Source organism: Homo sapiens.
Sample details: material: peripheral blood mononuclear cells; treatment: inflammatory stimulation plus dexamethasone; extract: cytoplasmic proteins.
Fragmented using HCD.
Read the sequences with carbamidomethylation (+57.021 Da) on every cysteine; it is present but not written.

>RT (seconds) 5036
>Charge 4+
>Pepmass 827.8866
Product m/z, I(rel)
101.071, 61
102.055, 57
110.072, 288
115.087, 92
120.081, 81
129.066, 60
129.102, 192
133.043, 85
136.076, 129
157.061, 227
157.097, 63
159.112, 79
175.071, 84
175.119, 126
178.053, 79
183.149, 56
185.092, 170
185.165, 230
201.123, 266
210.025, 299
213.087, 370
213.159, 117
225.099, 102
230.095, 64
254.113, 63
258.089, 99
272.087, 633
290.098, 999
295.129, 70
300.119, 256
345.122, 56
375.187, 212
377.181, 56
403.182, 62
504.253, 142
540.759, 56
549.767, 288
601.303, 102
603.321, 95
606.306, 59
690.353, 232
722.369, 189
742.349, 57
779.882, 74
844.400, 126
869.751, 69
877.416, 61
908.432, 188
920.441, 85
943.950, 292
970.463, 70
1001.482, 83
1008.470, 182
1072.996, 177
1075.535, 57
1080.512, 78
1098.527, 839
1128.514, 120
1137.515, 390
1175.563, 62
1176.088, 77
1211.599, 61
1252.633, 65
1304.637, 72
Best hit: SSDIPDSPCSGGPIVSHSGPYIPSSHSVSGGQR
Match probability: 0.90
Competing matches: -
Calculated mass: 3307.5164 Da | Share of listed intensity explained: 63% | Backbone bonds with an ion: 12 of 32 | From protein: Corneodesmosin (CDSN, Q15517) | Taxon: Homo sapiens
Assignments: b3 290.098 | y11 1098.527 | b3-H2O 272.087 | internal PD 213.087 | Imm-H 110.072 | y11²⁺ 549.767 | internal PDS 300.119 | y7 690.353 | internal IV-CO 185.165 | b2-H2O 157.061 | a4 375.187 | internal SP 185.092 | y5 504.253 | Imm-Y 136.076 | y1 175.119 | internal IV 213.159 | internal SH 225.099 | internal PC 258.089 | y6 603.321 | Imm-C(cam) 133.043 | y18²⁺ 920.441 | b2 175.071 | y10 1001.482 | y11-H2O 1080.512 | y26³⁺ 869.751 | internal PC-CO 230.095 | internal SP-CO 157.097 | b4 403.182 | Imm-Q 101.071 | y12²⁺ 606.306 | y11-H2O²⁺ 540.759 | internal SPC 345.122